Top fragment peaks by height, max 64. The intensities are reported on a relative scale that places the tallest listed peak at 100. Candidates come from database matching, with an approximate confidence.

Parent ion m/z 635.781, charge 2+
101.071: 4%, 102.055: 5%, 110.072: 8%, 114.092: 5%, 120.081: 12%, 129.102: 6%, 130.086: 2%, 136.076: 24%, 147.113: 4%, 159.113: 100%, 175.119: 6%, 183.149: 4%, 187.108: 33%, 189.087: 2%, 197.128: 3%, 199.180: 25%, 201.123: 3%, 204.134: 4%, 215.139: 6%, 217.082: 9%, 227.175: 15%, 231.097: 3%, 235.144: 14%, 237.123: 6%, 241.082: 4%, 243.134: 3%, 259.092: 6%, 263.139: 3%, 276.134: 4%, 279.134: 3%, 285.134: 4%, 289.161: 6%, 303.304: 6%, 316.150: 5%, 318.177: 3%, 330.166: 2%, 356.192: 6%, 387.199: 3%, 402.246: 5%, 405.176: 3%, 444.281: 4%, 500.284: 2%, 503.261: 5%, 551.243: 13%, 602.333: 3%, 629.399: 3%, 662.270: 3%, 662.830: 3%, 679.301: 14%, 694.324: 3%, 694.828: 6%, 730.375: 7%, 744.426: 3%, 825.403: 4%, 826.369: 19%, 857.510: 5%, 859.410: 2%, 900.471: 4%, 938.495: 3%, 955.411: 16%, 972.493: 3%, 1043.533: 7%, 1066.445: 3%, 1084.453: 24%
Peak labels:
Imm-Q 101.07
Imm-E 102.06
Imm-F 120.08
a2 159.11
y1 175.12
b2 187.11
int EE-CO 231.10
int EE-H2O 241.08
int EE 259.09
int FQ 276.13
y2 289.16
b3 316.15
y3 402.25
y6-NH3^2+ 405.18
y4 551.24
y5-NH3 662.27
y5 679.30
y6 826.37
y7 955.41
y8-H2O 1066.45
y8 1084.45
Top hit: SVEEFQC(+45.99)LNR - 0.99
PTMs: methylthio (MMTS) blocking on C7 | Elemental formula: C52H83N15O18S2 | Matched intensity: 54% | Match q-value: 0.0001 | Organism: Mus musculus | Observed mass: 1269.547 Da

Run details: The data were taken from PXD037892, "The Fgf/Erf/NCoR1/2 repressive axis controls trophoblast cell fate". The sample was taken from Mus musculus. Proteins were proteolysed with trypsin. Fragment ions were generated by HCD.